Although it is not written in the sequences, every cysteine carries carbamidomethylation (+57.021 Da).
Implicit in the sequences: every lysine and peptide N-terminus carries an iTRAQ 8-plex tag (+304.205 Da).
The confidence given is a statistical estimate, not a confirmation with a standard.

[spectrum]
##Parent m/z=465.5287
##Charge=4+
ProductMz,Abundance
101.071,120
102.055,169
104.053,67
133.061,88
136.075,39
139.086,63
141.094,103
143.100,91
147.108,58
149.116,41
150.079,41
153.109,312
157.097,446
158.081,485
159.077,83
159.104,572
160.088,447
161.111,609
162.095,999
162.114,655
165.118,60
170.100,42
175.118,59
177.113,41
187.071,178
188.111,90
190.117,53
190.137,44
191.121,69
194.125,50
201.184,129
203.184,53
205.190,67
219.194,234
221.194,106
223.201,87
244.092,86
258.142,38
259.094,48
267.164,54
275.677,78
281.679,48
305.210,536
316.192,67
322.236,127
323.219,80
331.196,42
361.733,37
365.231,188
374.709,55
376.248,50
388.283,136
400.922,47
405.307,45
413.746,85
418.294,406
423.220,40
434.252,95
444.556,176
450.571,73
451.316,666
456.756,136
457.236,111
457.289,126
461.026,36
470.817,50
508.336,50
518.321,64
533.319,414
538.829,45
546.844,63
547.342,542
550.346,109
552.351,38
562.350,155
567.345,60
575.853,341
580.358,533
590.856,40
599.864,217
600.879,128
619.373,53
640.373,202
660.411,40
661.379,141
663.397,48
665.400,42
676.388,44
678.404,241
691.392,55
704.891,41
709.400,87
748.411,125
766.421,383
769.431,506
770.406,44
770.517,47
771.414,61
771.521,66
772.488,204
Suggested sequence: LDQKGEEK - very high
Mods: only the fixed ones | Chemical formula: C60[13C]21H139N20[15N]3O25 | Mass error: -3.8 ppm | Cleavages seen: 7 of 7 | Source protein: Protein heat shock protein Hsp70 (HSP70A, B7FQ84) | Species: Phaeodactylum tricornutum | Measured neutral mass: 1858.086 Da | Cleavage: one end was not made by the enzyme | Residues whose order the peaks leave open: none
Fragment matches: 451.32: y1, 547.34: b4^2, 305.21: whole tag, 580.36: y2, 533.32: b2, 418.29: b1, 766.42: y4, 575.85: b5^2, 599.86: y5^2, 640.37: b6^2, 102.06: immonium E, 562.35: y2-H2O, 661.38: b3, 748.41: y4-H2O, 101.07: immonium Q, 709.40: y3, 567.35: b5-NH3^2, 374.71: y4-H2O^2, 691.39: y3-H2O, 619.37: int. KGE, 281.68: y2-H2O^2, 538.83: b4-NH3^2, 676.39: int. DQK, 704.89: b7^2, 590.86: y5-H2O^2, 461.03: p-H2O^4

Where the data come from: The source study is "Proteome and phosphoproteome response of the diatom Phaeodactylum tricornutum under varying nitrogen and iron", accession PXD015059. The sample was prepared from Phaeodactylum tricornutum. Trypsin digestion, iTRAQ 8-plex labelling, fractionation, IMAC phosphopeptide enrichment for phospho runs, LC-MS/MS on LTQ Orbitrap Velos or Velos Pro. Sample details: material: cells. For digestion, trypsin was used. The experiment used LTQ Orbitrap Velos as its mass spectrometer.